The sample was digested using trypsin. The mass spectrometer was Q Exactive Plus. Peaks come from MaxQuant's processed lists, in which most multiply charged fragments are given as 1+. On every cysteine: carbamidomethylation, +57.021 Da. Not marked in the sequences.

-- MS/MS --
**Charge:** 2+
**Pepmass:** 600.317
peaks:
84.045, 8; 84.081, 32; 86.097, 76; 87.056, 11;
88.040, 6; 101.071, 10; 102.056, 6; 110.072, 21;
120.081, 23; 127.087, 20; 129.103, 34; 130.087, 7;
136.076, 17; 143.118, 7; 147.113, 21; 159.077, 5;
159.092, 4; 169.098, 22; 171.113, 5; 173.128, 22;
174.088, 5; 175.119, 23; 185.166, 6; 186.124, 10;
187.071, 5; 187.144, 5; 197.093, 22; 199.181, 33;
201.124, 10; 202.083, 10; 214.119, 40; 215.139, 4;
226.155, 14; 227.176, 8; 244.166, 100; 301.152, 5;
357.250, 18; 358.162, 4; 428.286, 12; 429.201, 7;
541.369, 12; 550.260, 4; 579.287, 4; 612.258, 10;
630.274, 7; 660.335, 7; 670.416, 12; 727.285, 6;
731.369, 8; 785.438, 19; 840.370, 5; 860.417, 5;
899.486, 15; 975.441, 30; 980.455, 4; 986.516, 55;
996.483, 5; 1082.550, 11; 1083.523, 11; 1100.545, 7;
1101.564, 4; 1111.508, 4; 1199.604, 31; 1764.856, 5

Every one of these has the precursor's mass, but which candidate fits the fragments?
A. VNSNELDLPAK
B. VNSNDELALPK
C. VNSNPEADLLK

Option B. Count of matched b and y ions: 8 for A, 11 for B and 7 for C.

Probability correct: 99%
Interpreted peaks:
84.045 imm E-H2O
84.081 imm K-NH3
86.097 imm L/I
87.056 imm N
88.040 imm D
102.056 imm E
129.103 y1-H2O
130.087 y1-NH3
147.113 y1
174.088 int NS-CO
186.124 a2
197.093 b2-NH3
202.083 int NS
214.119 b2
226.155 y2-H2O
244.166 y2
301.152 b3
357.250 y3
358.162 int DEL
428.286 y4
429.201 int DELA
541.369 y5
670.416 y6
785.438 y7
899.486 y8
986.516 y9
1082.550 y10-H2O
1083.523 y10-NH3